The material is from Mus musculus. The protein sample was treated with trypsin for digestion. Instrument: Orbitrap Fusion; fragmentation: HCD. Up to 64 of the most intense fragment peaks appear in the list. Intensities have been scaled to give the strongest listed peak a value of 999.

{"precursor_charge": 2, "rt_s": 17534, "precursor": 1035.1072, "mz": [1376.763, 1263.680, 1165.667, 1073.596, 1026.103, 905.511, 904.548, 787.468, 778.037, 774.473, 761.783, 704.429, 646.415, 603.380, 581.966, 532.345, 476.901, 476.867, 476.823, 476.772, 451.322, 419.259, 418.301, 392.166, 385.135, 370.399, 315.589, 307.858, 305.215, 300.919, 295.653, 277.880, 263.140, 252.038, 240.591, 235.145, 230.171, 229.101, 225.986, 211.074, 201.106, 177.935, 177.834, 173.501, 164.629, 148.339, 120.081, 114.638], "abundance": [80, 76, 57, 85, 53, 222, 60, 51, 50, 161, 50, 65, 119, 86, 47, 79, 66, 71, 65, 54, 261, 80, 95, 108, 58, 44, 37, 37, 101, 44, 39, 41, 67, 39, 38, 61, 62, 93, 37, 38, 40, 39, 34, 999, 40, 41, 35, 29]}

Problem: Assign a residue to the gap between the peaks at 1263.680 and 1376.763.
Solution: Observed 113.083, residue mass 113.084, matched to leucine or isoleucine (L/I).

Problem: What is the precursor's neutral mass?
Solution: Result 2068.200 Da; calc: (m/z − 1.00728) × 2.

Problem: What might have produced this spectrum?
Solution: (+304.21)-NLATTVTEEILEK(+304.21) - high

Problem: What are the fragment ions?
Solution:
  305.215 cleaved tag
  419.259 b1
  451.322 y1
  532.345 b2
  603.380 b3
  704.429 b4
  787.468 b5-H2O
  904.548 b6
  1026.103 p-H2O++
  1165.667 y7
  1263.680 b9
  1376.763 b10

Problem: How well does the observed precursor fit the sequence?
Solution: Using the theoretical m/z of 1035.1029, one obtains an error of +4.1 ppm.

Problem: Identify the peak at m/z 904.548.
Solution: What appears at m/z 904.548 is b6, namely the first 6 residues (NLATTV), charge 1+.